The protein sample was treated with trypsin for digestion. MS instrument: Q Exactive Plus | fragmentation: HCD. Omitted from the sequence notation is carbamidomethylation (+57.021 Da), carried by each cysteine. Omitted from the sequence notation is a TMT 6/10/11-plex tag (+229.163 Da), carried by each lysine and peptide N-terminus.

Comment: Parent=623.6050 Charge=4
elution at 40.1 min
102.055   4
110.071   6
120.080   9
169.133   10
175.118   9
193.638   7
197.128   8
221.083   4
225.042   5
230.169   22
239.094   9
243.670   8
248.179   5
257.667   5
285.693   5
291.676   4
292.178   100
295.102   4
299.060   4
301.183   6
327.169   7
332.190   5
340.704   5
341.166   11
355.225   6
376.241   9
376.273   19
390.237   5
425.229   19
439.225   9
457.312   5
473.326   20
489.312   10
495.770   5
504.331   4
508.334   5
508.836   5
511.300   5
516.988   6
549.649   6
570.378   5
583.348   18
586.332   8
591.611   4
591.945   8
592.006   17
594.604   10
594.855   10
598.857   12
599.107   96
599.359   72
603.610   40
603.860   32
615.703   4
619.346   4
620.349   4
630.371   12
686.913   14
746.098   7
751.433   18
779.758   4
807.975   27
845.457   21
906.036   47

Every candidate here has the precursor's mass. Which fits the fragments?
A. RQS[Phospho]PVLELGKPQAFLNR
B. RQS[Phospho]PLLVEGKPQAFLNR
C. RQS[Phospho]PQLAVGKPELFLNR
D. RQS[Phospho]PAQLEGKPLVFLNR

A fits best. Totals of matched b and y ions: 14 for A, 9 for B, 5 for C and 5 for D.

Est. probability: 99%
Fragment ions:
m/z 175.118: y1+
m/z 620.349: y5+
m/z 845.457: y7+
m/z 630.371: y9++
m/z 686.913: y10++
m/z 751.433: y11++
m/z 807.975: y12++
m/z 906.036: y14++
m/z 193.638: b1++
m/z 257.667: b2++
m/z 341.166: b3++
m/z 439.225: b5++
m/z 495.770: b6++
m/z 549.649: b10+++
m/z 583.348: b3-H3PO4+
m/z 292.178: b3-H3PO4++
m/z 340.704: b4-H3PO4++
m/z 390.237: b5-H3PO4++
m/z 511.300: b7-H3PO4++
m/z 599.107: precursor-H3PO4++++
m/z 619.346: precursor-NH3++++
m/z 169.133: internal-PV-CO
m/z 197.128: internal-PV
m/z 102.055: imm E
m/z 120.080: imm F
m/z 230.169: cleaved tag
m/z 599.359: precursor-H3PO4++++ M+1